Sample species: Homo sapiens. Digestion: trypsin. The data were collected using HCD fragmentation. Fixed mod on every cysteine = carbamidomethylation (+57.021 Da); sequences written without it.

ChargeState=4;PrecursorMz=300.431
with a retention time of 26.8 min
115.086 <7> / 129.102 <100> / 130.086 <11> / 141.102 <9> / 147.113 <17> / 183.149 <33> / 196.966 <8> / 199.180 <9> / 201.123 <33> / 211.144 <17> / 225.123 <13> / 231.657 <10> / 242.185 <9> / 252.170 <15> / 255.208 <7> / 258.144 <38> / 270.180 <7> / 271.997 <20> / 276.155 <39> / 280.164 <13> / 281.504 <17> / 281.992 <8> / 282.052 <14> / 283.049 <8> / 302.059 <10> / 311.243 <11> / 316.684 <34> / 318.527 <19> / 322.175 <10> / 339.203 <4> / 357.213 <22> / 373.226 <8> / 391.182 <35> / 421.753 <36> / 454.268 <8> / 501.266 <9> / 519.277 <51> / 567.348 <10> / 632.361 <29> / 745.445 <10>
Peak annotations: y1-H2O at 129.102; y4 at 519.277; y2 at 276.155; y2-H2O at 258.144; y7++ at 421.753; y3 at 391.182; y5++ at 316.684; a2 at 201.123; int(PI-CO) at 183.149; y5 at 632.361; b3 at 357.213; int(PI) at 211.144; y7+++ at 281.504; y1 at 147.113; y1-NH3 at 130.086; y6 at 745.445; b5 at 567.348; y4-H2O at 501.266; int(IK) at 242.185; y6++ at 373.226; b4 at 454.268; b7+++ at 270.180; b3-H2O at 339.203
ID: DIKPIIKDEK (99%)
Backbone bonds with an ion: 7 of 9 | Protein: Scaffold attachment factor B2 (SAFB2, Q14151) | Residues: 389-398 | Taxon: Homo sapiens | Measured neutral mass: 1197.695 Da